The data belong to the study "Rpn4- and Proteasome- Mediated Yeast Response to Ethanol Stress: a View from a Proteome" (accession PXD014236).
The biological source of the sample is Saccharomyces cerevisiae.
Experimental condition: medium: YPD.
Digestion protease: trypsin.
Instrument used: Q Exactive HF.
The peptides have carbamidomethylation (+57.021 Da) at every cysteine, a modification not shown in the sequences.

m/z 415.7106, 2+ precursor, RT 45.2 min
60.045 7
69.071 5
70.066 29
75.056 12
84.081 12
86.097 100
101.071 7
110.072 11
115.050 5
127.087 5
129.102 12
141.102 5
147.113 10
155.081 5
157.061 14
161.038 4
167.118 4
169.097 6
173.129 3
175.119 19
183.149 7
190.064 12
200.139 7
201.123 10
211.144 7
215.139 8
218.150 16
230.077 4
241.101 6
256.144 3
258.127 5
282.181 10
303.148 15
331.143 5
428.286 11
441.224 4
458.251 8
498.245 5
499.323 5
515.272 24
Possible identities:
#1 SDIGPWR (0.90)
Modified residues: none | Molecular formula: C37H55N11O11 | Monoisotopic mass: 829.4083 Da | Error: -1.9 ppm | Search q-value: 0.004
Peak labels:
immonium L/I	86.097
immonium P	70.066
y4	515.272
y1	175.119
y3	458.251
a1	60.045
internal GP	155.081
y4-NH3	498.245
internal GP-CO	127.087
y3-NH3	441.224